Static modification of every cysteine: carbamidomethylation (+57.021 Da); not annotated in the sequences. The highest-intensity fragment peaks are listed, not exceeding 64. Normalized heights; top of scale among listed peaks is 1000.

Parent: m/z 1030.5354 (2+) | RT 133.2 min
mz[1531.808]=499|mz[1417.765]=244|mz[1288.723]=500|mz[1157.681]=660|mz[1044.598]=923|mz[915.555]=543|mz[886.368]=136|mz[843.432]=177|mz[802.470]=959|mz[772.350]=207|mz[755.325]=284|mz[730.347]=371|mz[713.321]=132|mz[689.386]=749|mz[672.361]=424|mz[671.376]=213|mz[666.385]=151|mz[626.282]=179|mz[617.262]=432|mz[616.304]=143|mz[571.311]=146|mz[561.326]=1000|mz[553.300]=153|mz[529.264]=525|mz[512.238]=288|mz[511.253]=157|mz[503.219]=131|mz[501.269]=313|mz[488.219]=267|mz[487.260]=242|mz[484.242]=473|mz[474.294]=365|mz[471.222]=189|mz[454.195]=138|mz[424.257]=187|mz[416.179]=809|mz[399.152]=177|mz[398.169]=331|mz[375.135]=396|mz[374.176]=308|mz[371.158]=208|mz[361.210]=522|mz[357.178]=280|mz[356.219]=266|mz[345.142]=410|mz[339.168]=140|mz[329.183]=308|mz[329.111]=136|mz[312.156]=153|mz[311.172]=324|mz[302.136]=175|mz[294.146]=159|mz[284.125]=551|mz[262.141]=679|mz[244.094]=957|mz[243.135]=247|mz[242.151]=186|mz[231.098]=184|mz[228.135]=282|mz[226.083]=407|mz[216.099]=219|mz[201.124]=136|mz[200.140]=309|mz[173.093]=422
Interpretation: ATENINEMIEIIQSLVDK, 99%
Modifications: none | Molecular formula: C88H150N22O32S | Calculated monoisotopic mass: 2059.0507 Da | Cleavages seen: 15 of 17 | Source protein: Cysteine--tRNA ligase (cysS, Q8RIK9) | Protein positions: 115-132 | Organism: Fusobacterium nucleatum | Order not fixed by the main ion series: A1-T2, D17-K18
Peak identities: 173.093 b2 | 200.140 int. NI-28 | 201.124 int. SL | 216.099 int. QS | 226.083 int. EN-18 | 228.135 int. NI | 231.098 int. TE | 242.151 int. IQ | 243.135 int. IE | 244.094 int. EN | 262.141 y2 | 284.125 b3-18 | 302.136 b3 | 311.172 int. IQS-18 | 329.183 int. IQS | 339.168 int. ENI-18 | 345.142 int. TEN | 356.219 int. IEI | 357.178 int. ENI | 361.210 y3 | 374.176 int. EMI | 375.135 int. NEM | 398.169 b4-18 | 399.152 b4-17 | 416.179 b4 | 471.222 int. ENIN | 474.294 y4 | 487.260 int. MIEI | 488.219 int. INEM | 501.269 a5 | 503.219 int. EMIE | 511.253 b5-18 | 512.238 b5-17 | 529.264 b5 | 561.326 y5 | 626.282 b6-17 | 671.376 y6-18 | 672.361 y6-17 | 689.386 y6 | 755.325 b7-17 | 772.350 b7 | 802.470 y7 | 886.368 b8-17 | 915.555 y8 | 1044.598 y9 | 1157.681 y10 | 1288.723 y11 | 1417.765 y12 | 1531.808 y13

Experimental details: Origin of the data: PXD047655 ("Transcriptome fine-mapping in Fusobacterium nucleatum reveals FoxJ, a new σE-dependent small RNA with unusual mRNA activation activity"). The sample material stems from Fusobacterium nucleatum subsp. nucleatum ATCC 23726. Conditions of this sample: strain: ATCC 23726; material: cells; genome: NZ_CP028109.1. Digested with trypsin. Instrument: Orbitrap Fusion, HCD.